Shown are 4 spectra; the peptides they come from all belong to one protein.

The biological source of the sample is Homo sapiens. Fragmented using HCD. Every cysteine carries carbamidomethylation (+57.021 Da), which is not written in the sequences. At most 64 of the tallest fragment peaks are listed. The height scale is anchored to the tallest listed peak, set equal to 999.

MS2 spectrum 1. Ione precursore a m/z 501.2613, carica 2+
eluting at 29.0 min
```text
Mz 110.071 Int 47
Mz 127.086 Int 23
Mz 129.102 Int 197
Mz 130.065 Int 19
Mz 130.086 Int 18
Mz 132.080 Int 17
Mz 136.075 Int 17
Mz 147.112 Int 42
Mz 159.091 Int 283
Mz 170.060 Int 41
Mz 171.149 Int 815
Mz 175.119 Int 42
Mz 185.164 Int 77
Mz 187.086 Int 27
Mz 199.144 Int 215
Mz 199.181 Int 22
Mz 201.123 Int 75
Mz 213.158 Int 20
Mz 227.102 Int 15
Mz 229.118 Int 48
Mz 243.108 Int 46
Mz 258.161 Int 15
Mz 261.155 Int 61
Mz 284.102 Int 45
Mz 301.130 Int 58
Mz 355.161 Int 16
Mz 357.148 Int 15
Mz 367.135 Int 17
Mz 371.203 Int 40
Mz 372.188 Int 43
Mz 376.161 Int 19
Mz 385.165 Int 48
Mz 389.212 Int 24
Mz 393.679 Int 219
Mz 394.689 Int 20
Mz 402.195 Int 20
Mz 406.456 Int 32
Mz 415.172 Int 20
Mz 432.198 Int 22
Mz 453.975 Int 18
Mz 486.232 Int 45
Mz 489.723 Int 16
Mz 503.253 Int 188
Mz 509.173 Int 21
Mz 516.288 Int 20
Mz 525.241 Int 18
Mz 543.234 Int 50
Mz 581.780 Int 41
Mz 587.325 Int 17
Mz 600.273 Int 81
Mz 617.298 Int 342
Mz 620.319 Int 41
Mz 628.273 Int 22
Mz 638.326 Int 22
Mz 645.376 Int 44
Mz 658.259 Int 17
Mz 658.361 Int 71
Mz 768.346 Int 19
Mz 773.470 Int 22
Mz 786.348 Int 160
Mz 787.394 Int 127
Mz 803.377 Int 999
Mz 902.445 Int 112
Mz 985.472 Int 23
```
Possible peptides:
  VVWNNQNK (almost certain, 99%)
Matched peaks: 147.112 y1 +K; 261.155 y2 +N; 389.212 y3 +Q; 503.253 y4 +N; 617.298 y5 +N; 803.377 y6 +W; 402.195 y6^2; 902.445 y7 +V; 199.144 b2 +VV; 129.102 y1-H2O; 130.086 y1-NH3; 371.203 y3-H2O; 372.188 y3-NH3; 486.232 y4-NH3; 600.273 y5-NH3; 786.348 y6-NH3; 393.679 y6-NH3^2; 171.149 a2; 243.108 NQ internal; 301.130 WN internal; 357.148 NNQ internal; 415.172 WNN internal; 543.234 WNNQ internal; 159.091 Imm-W

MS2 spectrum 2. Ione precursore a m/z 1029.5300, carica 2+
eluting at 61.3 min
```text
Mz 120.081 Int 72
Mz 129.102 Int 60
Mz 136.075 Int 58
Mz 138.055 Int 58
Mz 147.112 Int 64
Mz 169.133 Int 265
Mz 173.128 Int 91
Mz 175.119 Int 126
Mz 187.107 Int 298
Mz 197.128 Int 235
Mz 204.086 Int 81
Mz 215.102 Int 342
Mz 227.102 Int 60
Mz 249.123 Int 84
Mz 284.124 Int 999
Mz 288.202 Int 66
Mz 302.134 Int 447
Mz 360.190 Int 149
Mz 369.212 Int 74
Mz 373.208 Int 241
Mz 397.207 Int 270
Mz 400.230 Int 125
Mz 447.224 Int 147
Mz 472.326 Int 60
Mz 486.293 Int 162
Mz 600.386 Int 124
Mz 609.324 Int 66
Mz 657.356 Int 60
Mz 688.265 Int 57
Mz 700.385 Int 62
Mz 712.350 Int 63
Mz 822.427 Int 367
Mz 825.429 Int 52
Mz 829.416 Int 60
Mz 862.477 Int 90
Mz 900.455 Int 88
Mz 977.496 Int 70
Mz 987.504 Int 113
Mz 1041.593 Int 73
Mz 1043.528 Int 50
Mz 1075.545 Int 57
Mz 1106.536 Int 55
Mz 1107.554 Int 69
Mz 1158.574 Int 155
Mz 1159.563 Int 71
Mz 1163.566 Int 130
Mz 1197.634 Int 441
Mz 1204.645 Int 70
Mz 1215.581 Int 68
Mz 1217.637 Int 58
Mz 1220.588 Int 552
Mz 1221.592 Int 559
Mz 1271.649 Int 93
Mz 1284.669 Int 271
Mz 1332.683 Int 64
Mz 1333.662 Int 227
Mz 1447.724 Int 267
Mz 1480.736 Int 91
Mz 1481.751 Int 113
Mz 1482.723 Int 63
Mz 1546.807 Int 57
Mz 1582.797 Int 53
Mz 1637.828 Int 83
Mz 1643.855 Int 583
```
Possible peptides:
  DVSIPVYSPLSAEVDLPEK (almost certain, 99%)
Matched peaks: 147.112 y1 +K; 373.208 y3 +PE; 486.293 y4 +L; 700.385 y6 +VD; 900.455 y8 +AE; 987.504 y9 +S; 1197.634 y11 +PL; 1284.669 y12 +S; 1447.724 y13 +Y; 1546.807 y14 +V; 1643.855 y15 +P; 822.427 y15^2; 215.102 b2 +DV; 302.134 b3 +S; 129.102 y1-H2O; 284.124 b3-H2O; 397.207 b4-H2O; 187.107 a2; 169.133 PV-CO internal; 197.128 PV internal; 227.102 PE internal; 360.190 PVY internal; 369.212 PLSA internal; 447.224 PVYS internal; 657.356 PVYSPL internal; 136.075 Imm-Y

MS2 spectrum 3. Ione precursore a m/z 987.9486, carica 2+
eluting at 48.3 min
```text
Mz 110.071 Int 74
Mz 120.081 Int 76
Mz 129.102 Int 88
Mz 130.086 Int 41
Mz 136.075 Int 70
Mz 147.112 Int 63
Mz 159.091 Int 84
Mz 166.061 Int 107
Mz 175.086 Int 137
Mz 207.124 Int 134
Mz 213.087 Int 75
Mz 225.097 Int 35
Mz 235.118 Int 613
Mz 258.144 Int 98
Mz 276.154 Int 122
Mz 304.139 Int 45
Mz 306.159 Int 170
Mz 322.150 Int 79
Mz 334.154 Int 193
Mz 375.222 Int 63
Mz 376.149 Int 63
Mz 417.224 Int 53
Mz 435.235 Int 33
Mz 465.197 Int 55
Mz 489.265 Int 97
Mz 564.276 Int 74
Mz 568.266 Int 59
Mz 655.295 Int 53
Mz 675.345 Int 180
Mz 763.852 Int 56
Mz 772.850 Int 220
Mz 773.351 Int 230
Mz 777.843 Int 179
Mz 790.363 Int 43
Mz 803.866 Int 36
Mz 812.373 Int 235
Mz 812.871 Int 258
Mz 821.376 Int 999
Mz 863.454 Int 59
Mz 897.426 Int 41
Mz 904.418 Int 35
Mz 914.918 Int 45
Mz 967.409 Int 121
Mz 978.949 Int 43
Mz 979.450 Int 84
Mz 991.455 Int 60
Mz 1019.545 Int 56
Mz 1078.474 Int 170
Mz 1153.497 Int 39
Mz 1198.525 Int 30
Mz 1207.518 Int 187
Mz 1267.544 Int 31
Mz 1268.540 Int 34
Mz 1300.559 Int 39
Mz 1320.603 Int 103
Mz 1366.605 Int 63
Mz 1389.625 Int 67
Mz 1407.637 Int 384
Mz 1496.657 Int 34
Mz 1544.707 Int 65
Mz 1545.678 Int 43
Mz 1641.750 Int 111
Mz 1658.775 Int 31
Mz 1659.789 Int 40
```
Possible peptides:
  FWPHSIESSNDWNVEK (almost certain, 99%)
Matched peaks: 147.112 y1 +K; 276.154 y2 +E; 375.222 y3 +V; 489.265 y4 +N; 675.345 y5 +W; 790.363 y6 +D; 904.418 y7 +N; 991.455 y8 +S; 1078.474 y9 +S; 1207.518 y10 +E; 1320.603 y11 +I; 1407.637 y12 +S; 1544.707 y13 +H; 772.850 y13^2; 1641.750 y14 +P; 821.376 y14^2; 334.154 b2 +FW; 568.266 b4 +PH; 655.295 b5 +S; 897.426 b7 +IE; 1300.559 b11; 129.102 y1-H2O; 130.086 y1-NH3; 258.144 y2-H2O; 773.351 y6-NH3; 1389.625 y12-H2O; 763.852 y13-H2O^2; 812.373 y14-H2O^2; 812.871 y14-NH3^2; 306.159 a2; 978.949 parent-H2O^2; 979.450 parent-NH3^2; 207.124 PH-CO internal; 225.097 HS internal; 235.118 PH internal; 304.139 PHS-H2O internal; 322.150 PHS internal; 435.235 PHSI internal; 564.276 PHSIE internal; 110.071 Imm-H; 120.081 Imm-F; 159.091 Imm-W

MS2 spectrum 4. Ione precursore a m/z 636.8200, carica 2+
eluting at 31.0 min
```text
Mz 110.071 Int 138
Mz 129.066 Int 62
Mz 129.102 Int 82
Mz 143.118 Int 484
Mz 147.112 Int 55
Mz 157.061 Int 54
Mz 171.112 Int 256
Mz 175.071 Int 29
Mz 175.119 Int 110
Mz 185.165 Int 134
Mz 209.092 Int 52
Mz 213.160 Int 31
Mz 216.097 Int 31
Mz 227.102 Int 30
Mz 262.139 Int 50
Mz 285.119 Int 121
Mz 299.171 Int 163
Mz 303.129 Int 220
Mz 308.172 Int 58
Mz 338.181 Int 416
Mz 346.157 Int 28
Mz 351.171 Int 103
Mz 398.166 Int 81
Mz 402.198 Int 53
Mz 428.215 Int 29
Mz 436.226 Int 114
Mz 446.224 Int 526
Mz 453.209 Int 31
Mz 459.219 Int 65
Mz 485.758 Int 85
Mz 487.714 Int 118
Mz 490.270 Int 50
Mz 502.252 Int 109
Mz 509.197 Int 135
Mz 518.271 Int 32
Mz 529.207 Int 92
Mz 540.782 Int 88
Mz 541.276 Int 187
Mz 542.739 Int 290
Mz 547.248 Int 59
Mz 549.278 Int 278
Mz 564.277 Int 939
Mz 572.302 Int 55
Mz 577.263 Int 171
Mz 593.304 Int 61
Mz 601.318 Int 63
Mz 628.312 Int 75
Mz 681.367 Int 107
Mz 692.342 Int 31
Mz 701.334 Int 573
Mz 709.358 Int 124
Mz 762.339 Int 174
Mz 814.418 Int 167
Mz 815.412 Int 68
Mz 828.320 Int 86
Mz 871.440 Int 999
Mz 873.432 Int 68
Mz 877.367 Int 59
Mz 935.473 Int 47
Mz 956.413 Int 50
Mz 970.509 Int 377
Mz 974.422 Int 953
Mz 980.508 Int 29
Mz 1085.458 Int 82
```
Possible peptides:
  SSQVGLHPEYR (almost certain, 99%)
Matched peaks: 175.119 y1 +R; 338.181 y2 +Y; 564.277 y4 +PE; 701.334 y5 +H; 351.171 y5^2; 814.418 y6 +L; 871.440 y7 +G; 436.226 y7^2; 970.509 y8 +V; 485.758 y8^2; 593.304 y10^2 +SQ; 175.071 b2 +SS; 303.129 b3 +Q; 402.198 b4 +V; 459.219 b5 +G; 572.302 b6 +L; 709.358 b7 +H; 547.248 y4-NH3; 540.782 y9-H2O^2; 541.276 y9-NH3^2; 157.061 b2-H2O; 285.119 b3-H2O; 681.367 a7; 628.312 parent-NH3^2; 143.118 GL-CO internal; 171.112 GL internal; 209.092 PE-H2O internal; 216.097 SQ internal; 227.102 PE internal; 308.172 GLH internal; 110.071 Imm-H

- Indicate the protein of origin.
  Exostosin-2 (EXT2, Q93063).

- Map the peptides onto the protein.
  FWPHSIESSNDWNVEK (45-60), DVSIPVYSPLSAEVDLPEK (227-245), SSQVGLHPEYR (256-266), VVWNNQNK (487-494).

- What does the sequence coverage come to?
  8% of the sequence (54 out of 718 residues).